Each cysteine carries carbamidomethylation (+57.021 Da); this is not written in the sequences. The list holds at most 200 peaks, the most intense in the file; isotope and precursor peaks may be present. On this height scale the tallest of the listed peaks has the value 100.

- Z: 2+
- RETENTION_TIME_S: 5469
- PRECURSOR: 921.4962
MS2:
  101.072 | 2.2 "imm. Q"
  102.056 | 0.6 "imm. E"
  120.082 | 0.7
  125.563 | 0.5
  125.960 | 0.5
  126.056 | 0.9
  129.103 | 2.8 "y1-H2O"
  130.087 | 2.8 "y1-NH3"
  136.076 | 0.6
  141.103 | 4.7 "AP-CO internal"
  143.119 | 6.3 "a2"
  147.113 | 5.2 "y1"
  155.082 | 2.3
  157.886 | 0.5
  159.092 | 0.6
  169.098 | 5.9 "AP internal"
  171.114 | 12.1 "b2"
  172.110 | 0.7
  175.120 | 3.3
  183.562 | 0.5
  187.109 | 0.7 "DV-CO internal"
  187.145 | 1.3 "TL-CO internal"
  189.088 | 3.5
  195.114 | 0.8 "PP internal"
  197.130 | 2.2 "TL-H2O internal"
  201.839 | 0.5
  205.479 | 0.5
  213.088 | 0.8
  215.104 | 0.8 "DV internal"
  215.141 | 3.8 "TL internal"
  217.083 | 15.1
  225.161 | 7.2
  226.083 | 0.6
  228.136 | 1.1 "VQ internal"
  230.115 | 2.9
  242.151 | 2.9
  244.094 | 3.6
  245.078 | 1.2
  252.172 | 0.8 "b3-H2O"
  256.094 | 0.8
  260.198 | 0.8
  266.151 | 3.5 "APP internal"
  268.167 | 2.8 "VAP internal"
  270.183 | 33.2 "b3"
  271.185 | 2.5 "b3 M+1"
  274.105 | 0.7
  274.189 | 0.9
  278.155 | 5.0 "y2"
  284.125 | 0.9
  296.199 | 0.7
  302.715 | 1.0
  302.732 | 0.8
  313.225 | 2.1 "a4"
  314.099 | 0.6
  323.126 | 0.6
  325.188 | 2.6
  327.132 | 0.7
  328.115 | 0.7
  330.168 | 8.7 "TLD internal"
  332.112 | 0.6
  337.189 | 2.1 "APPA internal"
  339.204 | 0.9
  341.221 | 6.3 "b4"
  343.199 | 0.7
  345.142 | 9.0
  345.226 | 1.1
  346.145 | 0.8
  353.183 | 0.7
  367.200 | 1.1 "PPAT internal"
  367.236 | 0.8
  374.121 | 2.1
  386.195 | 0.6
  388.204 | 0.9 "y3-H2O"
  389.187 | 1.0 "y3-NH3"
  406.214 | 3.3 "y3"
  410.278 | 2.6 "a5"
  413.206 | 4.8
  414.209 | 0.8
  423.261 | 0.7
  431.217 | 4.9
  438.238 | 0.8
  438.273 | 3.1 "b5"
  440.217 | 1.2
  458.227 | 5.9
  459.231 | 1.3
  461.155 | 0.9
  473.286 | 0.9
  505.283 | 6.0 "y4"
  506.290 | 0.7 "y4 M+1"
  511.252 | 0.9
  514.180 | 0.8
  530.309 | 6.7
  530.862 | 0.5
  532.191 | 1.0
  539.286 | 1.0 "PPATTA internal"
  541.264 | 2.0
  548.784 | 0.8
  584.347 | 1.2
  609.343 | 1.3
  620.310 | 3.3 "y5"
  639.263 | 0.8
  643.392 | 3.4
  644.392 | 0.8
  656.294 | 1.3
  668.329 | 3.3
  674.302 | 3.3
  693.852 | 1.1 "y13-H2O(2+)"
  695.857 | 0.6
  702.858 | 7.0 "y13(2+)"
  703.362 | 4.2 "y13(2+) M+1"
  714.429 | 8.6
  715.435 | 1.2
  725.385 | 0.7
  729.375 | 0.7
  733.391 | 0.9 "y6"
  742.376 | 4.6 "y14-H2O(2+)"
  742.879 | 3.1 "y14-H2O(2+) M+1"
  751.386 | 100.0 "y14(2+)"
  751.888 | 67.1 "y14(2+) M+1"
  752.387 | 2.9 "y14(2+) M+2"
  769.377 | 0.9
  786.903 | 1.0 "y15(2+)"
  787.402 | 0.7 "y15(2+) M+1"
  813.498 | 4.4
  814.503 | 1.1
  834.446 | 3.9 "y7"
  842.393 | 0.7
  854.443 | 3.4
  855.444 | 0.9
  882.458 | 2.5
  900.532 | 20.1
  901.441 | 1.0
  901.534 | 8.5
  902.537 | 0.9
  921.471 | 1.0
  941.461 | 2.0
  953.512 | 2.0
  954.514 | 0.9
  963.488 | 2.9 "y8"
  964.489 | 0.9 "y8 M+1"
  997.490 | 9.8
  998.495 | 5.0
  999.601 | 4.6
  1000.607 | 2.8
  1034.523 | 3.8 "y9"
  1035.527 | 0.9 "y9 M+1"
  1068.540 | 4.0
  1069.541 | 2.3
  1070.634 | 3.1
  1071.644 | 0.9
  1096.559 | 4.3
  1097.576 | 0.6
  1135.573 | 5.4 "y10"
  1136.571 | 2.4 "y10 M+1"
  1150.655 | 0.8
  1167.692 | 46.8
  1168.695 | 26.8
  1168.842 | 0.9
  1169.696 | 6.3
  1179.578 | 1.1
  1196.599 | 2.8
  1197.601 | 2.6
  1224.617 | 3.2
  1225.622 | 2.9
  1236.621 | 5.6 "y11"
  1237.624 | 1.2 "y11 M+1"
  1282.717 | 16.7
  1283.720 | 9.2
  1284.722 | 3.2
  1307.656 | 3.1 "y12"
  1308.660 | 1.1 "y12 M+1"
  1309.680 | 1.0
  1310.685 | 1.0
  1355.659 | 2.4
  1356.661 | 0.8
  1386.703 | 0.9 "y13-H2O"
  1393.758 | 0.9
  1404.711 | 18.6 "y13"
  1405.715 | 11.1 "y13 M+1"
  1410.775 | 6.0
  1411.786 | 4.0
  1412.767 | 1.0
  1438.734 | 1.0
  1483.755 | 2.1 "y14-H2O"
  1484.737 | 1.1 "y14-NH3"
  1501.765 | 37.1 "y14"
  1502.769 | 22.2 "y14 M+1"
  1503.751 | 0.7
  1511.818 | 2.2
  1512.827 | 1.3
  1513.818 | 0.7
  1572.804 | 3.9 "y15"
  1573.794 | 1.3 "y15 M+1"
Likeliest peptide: GLVAPPATTAETLDVQMK
Estimated confidence: 99%
Elemental formula: C80H136N20O27S; Precursor mass error: +9.4 ppm; Source protein: Bactericidal permeability-increasing protein (BPI, P17213); Taxon: Homo sapiens; Neutral mass: 1840.978 Da
Likely interfering peptide: ASDEEIQDVSGTWYLK, 2+, precursor 920.94. Ions: y2 260.198, b3 274.105, y3 423.261, b5 532.191, y4 609.343, y7 854.443, y8 953.512, y9 1068.540, y10 1196.599, y11 1309.680, y12 1438.734

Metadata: The specimen is from Homo sapiens. Recorded for this sample: material: saliva; clinical group: healthy; fraction: 4. Method used for fragmentation: HCD.